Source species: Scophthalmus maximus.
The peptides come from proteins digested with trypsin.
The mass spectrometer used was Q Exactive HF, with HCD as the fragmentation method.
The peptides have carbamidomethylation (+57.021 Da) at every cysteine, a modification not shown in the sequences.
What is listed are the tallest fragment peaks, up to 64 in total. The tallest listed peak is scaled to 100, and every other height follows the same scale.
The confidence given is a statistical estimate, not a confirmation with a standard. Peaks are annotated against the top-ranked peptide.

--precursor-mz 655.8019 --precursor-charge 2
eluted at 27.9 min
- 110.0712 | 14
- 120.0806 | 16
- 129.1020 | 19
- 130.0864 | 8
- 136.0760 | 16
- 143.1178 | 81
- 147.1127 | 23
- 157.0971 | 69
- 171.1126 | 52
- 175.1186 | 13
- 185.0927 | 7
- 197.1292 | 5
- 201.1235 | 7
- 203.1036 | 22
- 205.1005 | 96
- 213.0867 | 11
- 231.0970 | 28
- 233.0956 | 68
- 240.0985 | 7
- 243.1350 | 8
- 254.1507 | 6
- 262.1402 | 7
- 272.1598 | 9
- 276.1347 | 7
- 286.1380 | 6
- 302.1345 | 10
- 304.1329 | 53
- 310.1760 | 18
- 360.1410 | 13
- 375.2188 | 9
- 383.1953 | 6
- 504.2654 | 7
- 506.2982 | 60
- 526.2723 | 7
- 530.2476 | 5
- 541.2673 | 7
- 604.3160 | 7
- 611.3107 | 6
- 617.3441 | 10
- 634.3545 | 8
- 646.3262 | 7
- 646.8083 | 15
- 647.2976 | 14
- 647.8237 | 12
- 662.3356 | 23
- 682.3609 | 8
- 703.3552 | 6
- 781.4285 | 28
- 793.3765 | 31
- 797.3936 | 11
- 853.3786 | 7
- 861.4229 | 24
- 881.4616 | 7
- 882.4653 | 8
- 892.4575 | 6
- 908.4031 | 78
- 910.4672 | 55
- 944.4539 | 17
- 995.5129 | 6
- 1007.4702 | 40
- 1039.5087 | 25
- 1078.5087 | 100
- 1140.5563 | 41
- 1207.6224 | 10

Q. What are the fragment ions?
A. 147.1127 [y1 +K] | 262.1402 [y2 +D] | 504.2654 [y4 +EI] | 662.3356 [y6 +GT] | 793.3765 [y7 +M] | 908.4031 [y8 +D] | 1007.4702 [y9 +V] | 1078.5087 [y10 +A] | 233.0956 [b2 +TM] | 304.1329 [b3 +A] | 129.1020 [y1-H2O] | 130.0864 [y1-NH3] | 205.1005 [a2] | 276.1347 [a3] | 143.1178 [internal AV-CO] | 171.1126 [internal AV] | 203.1036 [internal TE-CO] | 213.0867 [internal TE-H2O] | 231.0970 [internal TE] | 243.1350 [internal EI] | 286.1380 [internal AVD]

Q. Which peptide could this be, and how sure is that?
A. TMAVDMGTEIDK, very high

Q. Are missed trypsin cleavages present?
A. Zero missed sites.

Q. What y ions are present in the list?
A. y1, y2, y4, y6, y7, y8, y9 and y10.